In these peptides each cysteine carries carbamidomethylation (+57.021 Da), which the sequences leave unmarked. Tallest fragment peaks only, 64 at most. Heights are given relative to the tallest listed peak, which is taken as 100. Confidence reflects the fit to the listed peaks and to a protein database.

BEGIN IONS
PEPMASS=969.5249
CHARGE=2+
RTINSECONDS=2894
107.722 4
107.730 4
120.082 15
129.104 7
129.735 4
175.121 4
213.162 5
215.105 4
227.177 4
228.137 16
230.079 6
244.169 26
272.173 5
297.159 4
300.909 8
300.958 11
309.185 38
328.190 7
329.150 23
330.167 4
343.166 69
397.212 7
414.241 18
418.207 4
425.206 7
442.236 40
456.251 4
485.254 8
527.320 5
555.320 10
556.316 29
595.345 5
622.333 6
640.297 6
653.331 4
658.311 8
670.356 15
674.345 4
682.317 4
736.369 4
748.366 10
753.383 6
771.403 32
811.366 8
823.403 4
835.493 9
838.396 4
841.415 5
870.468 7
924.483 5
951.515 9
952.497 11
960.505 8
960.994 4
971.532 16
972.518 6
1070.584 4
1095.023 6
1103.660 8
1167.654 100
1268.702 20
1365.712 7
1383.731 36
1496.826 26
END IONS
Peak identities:
  244.169 y2+ +PK
  556.316 y5+ +PSQ
  670.356 y6+ +N
  971.532 y9+ +TVT
  1167.654 y11+ +PV
  1268.702 y12+ +T
  1383.731 y13+ +D
  1496.826 y14+ +L
  228.137 b2+ +IN
  343.166 b3+ +D
  442.236 b4+ +V
  555.320 b5+ +L
  771.403 b7+ +DT
  129.104 y1-H2O+
  653.331 y6-NH3+
  425.206 b4-NH3+
  753.383 b7-H2O+
  1365.712 b13-NH3+
  414.241 a4+
  213.162 VL internal
  215.105 DV internal
  230.079 ND internal
  328.190 DVL internal
  329.150 NDV internal
  330.167 LDT internal
Top hit: INDVLDTPVTVTNPSQPK
ID confidence: very high, 99%
Modifications: none
Calculated mass: 1937.0106 Da
Matched intensity: 66%
Organism: Carnobacterium divergens
Observed mass: 1937.035 Da
Residues whose order the peaks leave open: I1-N2, P8-V9, T10-T12, P14-Q16, P17-K18

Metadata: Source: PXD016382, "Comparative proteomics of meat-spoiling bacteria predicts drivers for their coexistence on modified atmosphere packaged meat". Recorded for this sample: material: bacterial cells; medium: meat simulation medium; time: exponential growth phase. Peptides were generated by digestion with trypsin. Precursors were fragmented using HCD; instrument: Q Exactive HF-X.